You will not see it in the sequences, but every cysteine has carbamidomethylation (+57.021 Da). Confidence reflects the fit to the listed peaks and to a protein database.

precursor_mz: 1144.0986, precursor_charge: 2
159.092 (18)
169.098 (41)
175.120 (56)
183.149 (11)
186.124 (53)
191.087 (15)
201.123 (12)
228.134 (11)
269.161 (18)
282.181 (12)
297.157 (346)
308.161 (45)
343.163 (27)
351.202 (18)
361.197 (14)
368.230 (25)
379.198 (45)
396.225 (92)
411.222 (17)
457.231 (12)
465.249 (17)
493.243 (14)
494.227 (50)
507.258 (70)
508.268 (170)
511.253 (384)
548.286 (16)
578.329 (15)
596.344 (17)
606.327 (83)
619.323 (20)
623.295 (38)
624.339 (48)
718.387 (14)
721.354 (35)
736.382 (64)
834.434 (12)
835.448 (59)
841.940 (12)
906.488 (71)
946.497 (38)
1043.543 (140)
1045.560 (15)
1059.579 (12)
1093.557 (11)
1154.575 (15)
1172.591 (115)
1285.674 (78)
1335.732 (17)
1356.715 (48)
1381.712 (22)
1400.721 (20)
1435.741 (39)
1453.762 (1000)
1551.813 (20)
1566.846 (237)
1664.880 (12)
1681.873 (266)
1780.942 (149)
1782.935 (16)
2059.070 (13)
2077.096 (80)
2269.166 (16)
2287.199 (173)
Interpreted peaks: 159.092 imm(W); 169.098 PA internal; 175.120 y1; 228.134 QV internal; 282.181 LPA internal; 297.157 PAQ internal; 308.161 b3; 343.163 QVD internal; 351.202 a4; 361.197 y2; 379.198 b4; 396.225 VPAQ internal; 411.222 PALE internal; 507.258 b5; 508.268 y3; 511.253 PAQVD internal; 548.286 PALEH internal; 578.329 a6; 606.327 b6; 619.323 PALEHA internal; 623.295 y4; 624.339 PAQVDL internal; 721.354 b7; 736.382 y5; 834.434 b8; 835.448 y6; 906.488 y7; 946.497 y16-NH3^2; 1043.543 y8; 1154.575 y9-H2O; 1172.591 y9; 1285.674 y10; 1356.715 y11; 1381.712 b13; 1453.762 y12; 1551.813 b15; 1566.846 y13; 1681.873 y14; 1780.942 y15; 2059.070 y18-H2O; 2077.096 y18; 2287.199 precursor
Leading candidate: [Gln->pyro-Glu]-QVPAQVDLPALEHAVLDFWR
Confidence: 99%
Modifications: cyclisation to pyroglutamate on the N-terminus; Molecular formula: C107H159N27O29; Theoretical neutral mass: 2286.1797 Da; Error: +1.3 ppm; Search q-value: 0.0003; Protein: Isoleucine--tRNA ligase (ileS, A0ABY3Z8U7)

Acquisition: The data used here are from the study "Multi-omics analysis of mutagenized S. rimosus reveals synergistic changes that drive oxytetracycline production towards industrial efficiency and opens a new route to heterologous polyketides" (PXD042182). The sample material stems from Streptomyces rimosus subsp. rimosus. Sample conditions: material: cells. For digestion, trypsin was used. Measured on Q Exactive HF. Fragments with a clear isotope pattern were recalculated as singly charged ions.